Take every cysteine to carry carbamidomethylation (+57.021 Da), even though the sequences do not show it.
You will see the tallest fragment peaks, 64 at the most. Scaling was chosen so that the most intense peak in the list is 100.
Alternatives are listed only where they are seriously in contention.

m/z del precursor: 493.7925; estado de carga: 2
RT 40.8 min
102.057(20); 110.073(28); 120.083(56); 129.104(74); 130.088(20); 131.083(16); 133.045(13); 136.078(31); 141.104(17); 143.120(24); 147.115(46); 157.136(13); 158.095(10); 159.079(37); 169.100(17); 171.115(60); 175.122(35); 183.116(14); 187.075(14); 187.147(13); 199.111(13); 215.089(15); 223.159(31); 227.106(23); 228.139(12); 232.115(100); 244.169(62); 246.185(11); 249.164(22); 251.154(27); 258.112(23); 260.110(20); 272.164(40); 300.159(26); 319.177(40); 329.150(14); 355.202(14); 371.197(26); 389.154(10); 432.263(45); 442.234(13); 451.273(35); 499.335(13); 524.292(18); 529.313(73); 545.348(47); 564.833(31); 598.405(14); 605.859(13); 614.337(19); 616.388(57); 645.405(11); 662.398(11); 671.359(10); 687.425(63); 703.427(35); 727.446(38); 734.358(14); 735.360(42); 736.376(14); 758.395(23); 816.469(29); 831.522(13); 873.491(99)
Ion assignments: imm E = 102.06; a2 = 143.12; y1-NH3 = 158.10; b2 = 171.12; y1 = 175.12; int(GEA) = 258.11; a3 = 272.16; b3 = 300.16; y3 = 319.18; int(GEAA) = 329.15; b4 = 371.20; y4 = 432.26; b5 = 442.23; y5 = 545.35; y6 = 616.39; y7 = 687.43; y8 = 816.47; y9 = 873.49
Possible identities:
#1 IGEAALIGSR: almost certain, 99%
Mods: none | Chemical formula: C42H75N13O14 | Theoretical neutral mass: 985.5556 Da | Mass error: +15.0 ppm | Bonds covered: 8 of 9 | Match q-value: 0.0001 | Neutral mass: 985.570 Da | Residues the ladder does not order: G8-S9

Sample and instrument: Sample conditions: material: bacterial cells; medium: meat simulation medium; time: exponential growth phase. The peptides result from digestion with trypsin. Instrument: Q Exactive HF-X (fragmentation by HCD).